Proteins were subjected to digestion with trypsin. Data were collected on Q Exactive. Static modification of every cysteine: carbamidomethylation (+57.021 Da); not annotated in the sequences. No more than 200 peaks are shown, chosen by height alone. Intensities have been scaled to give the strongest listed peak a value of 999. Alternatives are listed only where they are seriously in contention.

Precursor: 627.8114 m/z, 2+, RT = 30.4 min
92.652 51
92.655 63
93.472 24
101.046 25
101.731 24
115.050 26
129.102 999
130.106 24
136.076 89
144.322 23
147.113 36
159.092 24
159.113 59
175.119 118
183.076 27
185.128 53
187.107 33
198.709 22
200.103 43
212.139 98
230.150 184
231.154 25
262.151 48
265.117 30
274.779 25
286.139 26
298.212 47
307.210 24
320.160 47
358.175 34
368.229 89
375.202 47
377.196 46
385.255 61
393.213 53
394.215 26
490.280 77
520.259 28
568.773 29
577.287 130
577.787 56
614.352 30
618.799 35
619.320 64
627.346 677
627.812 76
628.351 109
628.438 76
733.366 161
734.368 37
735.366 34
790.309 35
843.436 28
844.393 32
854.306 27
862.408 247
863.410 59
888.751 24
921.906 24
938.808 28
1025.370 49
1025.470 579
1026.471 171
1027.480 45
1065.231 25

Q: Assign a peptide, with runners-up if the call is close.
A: TKYENELAMR
Confidence: firm
Close rivals: nothing close

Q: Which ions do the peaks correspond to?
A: 175.119: y1, 377.196: y3, 490.280: y4, 619.320: y5, 733.366: y6, 862.408: y7, 1025.470: y8, 577.287: y9^2, 230.150: b2, 393.213: b3, 844.393: y7-18, 568.773: y9-17^2, 212.139: b2-18, 375.202: b3-18, 618.799: prec-18^2, 627.812: prec^2, 185.128: int. LA, 136.076: imm(Y), 231.154: b2 M+1, 394.215: b3 M+1, 577.787: y9^2 M+1, 734.368: y6 M+1, 735.366: y6 M+2, 863.410: y7 M+1, 1026.471: y8 M+1, 1027.480: y8 M+2

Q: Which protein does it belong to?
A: Keratin 15 (krt94, A0A671TYG0), residues 201 to 210 (shared; other genes: 1).

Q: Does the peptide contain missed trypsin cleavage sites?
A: No cut occurred after K2, so the count is 1.

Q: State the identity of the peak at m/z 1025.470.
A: That peak, m/z 1025.470, is y8: the last 8 residues (YENELAMR), charge 1+.

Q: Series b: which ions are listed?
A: b2 and b3.